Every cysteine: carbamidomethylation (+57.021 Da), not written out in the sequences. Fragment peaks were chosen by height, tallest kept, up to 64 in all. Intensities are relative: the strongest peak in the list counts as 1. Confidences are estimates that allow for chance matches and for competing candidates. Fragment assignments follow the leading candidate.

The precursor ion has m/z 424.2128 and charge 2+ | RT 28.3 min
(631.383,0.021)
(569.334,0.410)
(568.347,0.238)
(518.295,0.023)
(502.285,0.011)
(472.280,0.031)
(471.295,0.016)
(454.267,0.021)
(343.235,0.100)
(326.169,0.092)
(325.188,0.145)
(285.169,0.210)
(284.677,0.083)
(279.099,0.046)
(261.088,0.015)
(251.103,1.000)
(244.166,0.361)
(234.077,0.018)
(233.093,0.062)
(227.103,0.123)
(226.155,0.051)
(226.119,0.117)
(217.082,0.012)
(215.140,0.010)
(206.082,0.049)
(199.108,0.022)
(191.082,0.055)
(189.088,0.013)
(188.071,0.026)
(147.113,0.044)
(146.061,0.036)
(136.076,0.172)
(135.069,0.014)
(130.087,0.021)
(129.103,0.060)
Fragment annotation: 147.11 (y1) | 244.17 (y2) | 343.24 (y3) | 472.28 (y4) | 569.33 (y5) | 285.17 (y5^2) | 279.10 (b2) | 129.10 (y1-H2O) | 130.09 (y1-NH3) | 226.16 (y2-H2O) | 454.27 (y4-H2O) | 261.09 (b2-H2O) | 251.10 (a2) | 199.11 (internal PQ[Deamidated]-CO) | 227.10 (internal PQ[Deamidated]) | 136.08 (imm(Y))
Peptide call: DYPQ[Deamidated]VPK (almost certain, 99%)
Explained intensity: 72%
Protein match: Protein O-glucosyltransferase 1 (POGLUT1, Q8NBL1)
Position in protein: 133-139
Protein's organism: Homo sapiens
Precursor neutral mass: 846.411 Da
Stretches of unproven order: D1-Y2

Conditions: Biological source: Homo sapiens. Digestion protease: trypsin. Fragmented by HCD.